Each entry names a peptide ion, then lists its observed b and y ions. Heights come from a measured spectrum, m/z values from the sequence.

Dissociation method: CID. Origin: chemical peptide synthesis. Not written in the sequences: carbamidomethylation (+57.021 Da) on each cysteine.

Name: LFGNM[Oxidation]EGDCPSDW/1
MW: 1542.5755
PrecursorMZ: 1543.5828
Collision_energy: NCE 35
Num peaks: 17
504.2089 50 y4+
579.2595 20 b5+
664.2396 130 y5+
708.3021 50 b6+
765.3236 10 b7+
779.2665 20 y6+
836.2880 60 y7+
880.3505 290 b8+
965.3306 150 y8+
1040.3812 250 b9+
1112.3660 80 y9+
1137.4340 10 b10+
1224.4659 90 b11+
1226.4088 70 y10+
1283.4303 330 y11+
1339.4929 999 b12+
1430.4988 50 y12+

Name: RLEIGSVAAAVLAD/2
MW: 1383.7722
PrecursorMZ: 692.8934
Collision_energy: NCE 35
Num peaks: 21
318.1660 100 y3+
399.2350 20 b3+
413.7427 10 b8++
417.2344 50 y4+
449.2613 30 b9++
484.7798 170 b10++
488.2715 30 y5+
512.3191 30 b4+
534.3140 679 b11++
559.3086 30 y6+
569.3406 120 b5+
590.8561 999 b12++
626.3746 689 b13++
630.3457 50 y7+
656.3726 20 b6+
755.4410 60 b7+
826.4781 60 b8+
897.5153 90 b9+
968.5524 180 b10+
1067.6207 370 b11+
1180.7048 30 b12+

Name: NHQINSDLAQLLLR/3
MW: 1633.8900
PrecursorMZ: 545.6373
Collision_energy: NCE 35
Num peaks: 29
175.1190 130 y1+
288.2030 779 y2+
304.1510 20 b5++
321.7185 130 y5++
357.2371 90 y6++
401.2871 759 y3+
405.1805 180 b7++
413.7791 100 y7++
461.7225 609 b8++
471.2926 30 y8++
493.2518 50 b4+
497.2411 879 b9++
514.3712 559 y4+
561.2703 400 b10++
571.8300 20 y10++
607.2947 50 b5+
617.8124 959 b11++
642.4297 679 y5+
674.3544 999 b12++
694.3267 30 b6+
713.4669 470 y6+
730.8964 939 b13++
760.9308 90 y13++
809.3536 200 b7+
826.5509 80 y7+
922.4377 140 b8+
993.4749 100 b9+
1028.6099 10 y9+
1121.5334 10 b10+

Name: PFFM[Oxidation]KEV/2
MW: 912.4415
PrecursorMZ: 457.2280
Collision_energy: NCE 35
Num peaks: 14
245.1284 420 b2+
247.1288 50 y2+
334.1673 30 b5++
335.1674 20 y5++
375.2238 160 y3+
392.1969 110 b3+
398.6885 999 b6++
408.7017 100 y6++
522.2592 120 y4+
539.2322 200 b4+
667.3272 200 b5+
669.3276 899 y5+
796.3698 110 b6+
816.3961 250 y6+